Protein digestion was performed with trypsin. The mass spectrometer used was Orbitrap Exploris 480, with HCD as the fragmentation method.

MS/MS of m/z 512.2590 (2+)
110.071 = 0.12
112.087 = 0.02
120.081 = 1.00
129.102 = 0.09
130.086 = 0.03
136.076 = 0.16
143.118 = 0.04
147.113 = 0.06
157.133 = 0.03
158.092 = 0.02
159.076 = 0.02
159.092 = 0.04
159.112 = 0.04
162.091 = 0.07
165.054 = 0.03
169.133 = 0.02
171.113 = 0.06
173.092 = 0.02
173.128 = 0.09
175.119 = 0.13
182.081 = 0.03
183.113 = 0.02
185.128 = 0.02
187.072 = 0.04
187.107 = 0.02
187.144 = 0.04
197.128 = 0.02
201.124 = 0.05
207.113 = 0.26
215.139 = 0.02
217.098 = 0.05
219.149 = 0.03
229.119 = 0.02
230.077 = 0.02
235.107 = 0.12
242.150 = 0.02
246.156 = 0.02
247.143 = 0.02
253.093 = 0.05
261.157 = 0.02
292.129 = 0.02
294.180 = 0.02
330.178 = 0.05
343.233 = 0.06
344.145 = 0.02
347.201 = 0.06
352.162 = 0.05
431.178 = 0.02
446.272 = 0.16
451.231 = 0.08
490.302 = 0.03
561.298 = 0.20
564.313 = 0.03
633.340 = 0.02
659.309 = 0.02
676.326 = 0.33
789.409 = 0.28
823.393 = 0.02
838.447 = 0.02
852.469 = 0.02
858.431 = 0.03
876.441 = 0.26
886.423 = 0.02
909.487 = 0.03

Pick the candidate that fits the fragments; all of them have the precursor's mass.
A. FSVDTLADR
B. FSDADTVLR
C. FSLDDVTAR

Select C (FSLDDVTAR).

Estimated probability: 99%
What each peak is: {"y1": 175.119, "y2": 246.156, "y3": 347.201, "y4": 446.272, "y5": 561.298, "y6": 676.326, "y7": 789.409, "y8": 876.441, "b2": 235.107, "y1-NH3": 158.092, "y8-H2O": 858.431, "b2-H2O": 217.098, "b3-H2O": 330.178, "b6-H2O": 659.309, "a2": 207.113, "TA internal": 173.092, "SL-CO internal": 173.128, "SL-H2O internal": 183.113, "SL internal": 201.124, "LD internal": 229.119, "LDD internal": 344.145, "SLDD internal": 431.178, "Imm-R-NH3": 112.087, "Imm-F": 120.081}